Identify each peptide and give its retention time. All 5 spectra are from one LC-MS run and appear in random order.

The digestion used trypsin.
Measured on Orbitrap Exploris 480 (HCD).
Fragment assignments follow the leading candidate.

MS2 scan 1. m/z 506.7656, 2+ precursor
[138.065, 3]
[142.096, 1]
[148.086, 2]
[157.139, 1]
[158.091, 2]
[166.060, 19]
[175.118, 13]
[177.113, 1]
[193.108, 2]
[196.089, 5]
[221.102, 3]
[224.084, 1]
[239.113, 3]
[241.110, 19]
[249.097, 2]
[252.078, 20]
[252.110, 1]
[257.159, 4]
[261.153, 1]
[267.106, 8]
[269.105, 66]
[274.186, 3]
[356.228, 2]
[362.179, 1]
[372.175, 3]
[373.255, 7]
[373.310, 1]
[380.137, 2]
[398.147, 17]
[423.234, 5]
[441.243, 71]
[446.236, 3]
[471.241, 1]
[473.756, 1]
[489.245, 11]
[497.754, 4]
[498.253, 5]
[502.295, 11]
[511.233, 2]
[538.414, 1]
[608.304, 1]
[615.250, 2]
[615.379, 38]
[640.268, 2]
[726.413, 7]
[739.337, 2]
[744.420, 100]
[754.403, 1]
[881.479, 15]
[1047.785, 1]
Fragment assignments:
- 175.118: y1
- 274.186: y2
- 373.255: y3
- 502.295: y4
- 615.379: y5
- 744.420: y6
- 881.479: y7
- 441.243: y7^2
- 269.105: b2
- 398.147: b3
- 511.233: b4
- 640.268: b5
- 739.337: b6
- 158.091: y1-17
- 257.159: y2-17
- 356.228: y3-17
- 726.413: y6-18
- 380.137: b3-18
- 241.110: a2
- 497.754: p-18^2
- 498.253: p-17^2
- 239.113: internal HE-28
- 249.097: internal HE-18
- 267.106: internal HE
- 372.175: internal ELE
- 471.241: internal ELEV
Proposed sequence: MHELEVVR, probability 99%
Recorded at 20.1 min

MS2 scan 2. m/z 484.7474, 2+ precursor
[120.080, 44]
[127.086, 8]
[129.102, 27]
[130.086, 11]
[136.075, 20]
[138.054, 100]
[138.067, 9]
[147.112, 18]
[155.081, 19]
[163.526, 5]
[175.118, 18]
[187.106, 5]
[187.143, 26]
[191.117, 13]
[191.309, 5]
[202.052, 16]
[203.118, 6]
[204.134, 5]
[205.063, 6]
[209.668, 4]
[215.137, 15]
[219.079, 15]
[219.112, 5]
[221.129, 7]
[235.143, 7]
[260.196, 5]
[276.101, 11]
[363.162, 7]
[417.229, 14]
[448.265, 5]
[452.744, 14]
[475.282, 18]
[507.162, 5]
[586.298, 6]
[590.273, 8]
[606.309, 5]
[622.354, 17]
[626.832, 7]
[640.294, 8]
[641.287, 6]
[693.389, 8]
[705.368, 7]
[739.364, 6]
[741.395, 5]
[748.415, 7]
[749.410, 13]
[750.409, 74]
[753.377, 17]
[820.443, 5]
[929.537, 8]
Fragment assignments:
- 147.112: y1
- 260.196: y2
- 475.282: y4
- 622.354: y5
- 693.389: y6
- 750.409: y7
- 219.079: b2
- 276.101: b3
- 129.102: y1-18
- 130.086: y1-17
- 155.081: b2-64
- 452.744: p-64^2
- 363.162: internal FSQ
- 120.080: immonium F
Proposed sequence: AM[+15.9949]GAFSQIK, probability 99%
Recorded at 20.1 min

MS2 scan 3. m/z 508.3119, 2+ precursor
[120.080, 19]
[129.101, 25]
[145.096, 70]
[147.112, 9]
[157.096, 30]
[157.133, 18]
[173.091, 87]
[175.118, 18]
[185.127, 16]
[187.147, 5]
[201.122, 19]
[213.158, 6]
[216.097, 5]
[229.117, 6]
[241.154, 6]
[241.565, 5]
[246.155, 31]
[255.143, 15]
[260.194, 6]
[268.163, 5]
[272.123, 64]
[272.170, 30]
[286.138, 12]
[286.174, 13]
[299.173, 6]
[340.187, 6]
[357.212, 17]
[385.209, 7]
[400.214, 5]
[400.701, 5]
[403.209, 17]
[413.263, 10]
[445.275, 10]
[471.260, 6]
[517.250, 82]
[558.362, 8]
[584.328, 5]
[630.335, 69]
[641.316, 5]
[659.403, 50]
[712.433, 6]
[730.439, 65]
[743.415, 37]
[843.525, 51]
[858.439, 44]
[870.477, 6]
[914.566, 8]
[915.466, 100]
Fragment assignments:
- 147.112: y1
- 260.194: y2
- 445.275: y4
- 558.362: y5
- 659.403: y6
- 730.439: y7
- 843.525: y8
- 914.566: y9
- 173.091: b2
- 286.174: b3
- 357.212: b4
- 129.101: y1-18
- 712.433: y7-18
- 413.263: y8-18^2
- 268.163: b3-18
- 145.096: a2
- 400.214: internal ATLN
Proposed sequence: TALATLNALK, probability 99%
Likely interfering peptide: VGDLLNMPR, 2+, precursor 507.77. Ions: b2 157.096, y1 175.118, b3 272.123, y2 272.170, b4 385.209, y3 403.209, y4 517.250, y5 630.335, y6 743.415, y7 858.439, y8 915.466
Recorded at 33.5 min

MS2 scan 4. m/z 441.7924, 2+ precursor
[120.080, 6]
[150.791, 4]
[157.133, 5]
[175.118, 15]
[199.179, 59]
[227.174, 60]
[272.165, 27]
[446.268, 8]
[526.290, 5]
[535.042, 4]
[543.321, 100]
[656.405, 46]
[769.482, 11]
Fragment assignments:
- 175.118: y1
- 446.268: y4
- 543.321: y5
- 272.165: y5^2
- 656.405: y6
- 769.482: y7
- 227.174: b2
- 526.290: y5-17
- 199.179: a2
Proposed sequence: IILPSALR, probability 85%; ILLPSALR, probability 5%; LILPSALR, probability 5%
The sequence fits with Ile and with Leu.
Recorded at 36.4 min

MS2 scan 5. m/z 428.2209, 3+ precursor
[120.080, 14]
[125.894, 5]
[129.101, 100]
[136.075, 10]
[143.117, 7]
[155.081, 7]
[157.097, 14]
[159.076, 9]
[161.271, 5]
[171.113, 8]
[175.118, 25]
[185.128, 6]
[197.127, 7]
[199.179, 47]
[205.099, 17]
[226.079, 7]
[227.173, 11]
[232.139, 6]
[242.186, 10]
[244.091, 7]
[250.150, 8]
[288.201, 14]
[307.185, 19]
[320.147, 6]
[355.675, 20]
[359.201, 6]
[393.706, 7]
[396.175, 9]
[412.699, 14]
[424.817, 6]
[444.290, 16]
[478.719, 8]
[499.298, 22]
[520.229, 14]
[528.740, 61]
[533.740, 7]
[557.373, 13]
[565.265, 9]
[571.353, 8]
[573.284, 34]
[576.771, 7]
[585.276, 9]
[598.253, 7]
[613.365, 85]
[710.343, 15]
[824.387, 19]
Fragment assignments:
- 175.118: y1
- 232.139: y2
- 573.284: y5
- 710.343: y6
- 355.675: y6^2
- 824.387: y7
- 412.699: y7^2
- 528.740: y9^2
- 585.276: y10^2
- 227.173: b2
- 520.229: y9-17^2
- 576.771: y10-17^2
- 199.179: a2
- 120.080: immonium F
Proposed sequence: IITMNHGFHGR, probability 99%
Recorded at 17.8 min